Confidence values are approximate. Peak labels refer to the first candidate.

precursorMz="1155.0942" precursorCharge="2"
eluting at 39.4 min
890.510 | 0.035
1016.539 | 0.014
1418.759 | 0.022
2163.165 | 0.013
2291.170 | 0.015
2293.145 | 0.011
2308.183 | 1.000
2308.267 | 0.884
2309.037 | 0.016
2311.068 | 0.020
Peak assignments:
| m/z | ion |
|---|---|
| 1016.539 | y10 |
Potential peptides: {"IEQ[Deamidated]ALNFAYKNPTANISASQK": "25%", "IEQALN[Deamidated]FAYKNPTANISASQK": "15%", "IEQALNFAYKNPTANISASQK at M+1": "5%"}

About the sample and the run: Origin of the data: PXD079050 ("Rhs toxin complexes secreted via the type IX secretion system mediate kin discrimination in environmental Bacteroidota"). organism=Chryseobacterium nematophagum. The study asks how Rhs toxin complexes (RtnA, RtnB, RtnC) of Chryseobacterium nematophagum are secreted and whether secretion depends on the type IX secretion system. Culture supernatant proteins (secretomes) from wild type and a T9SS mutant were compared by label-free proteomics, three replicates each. Protein digestion was performed with trypsin. Which instrument? timsTOF HT.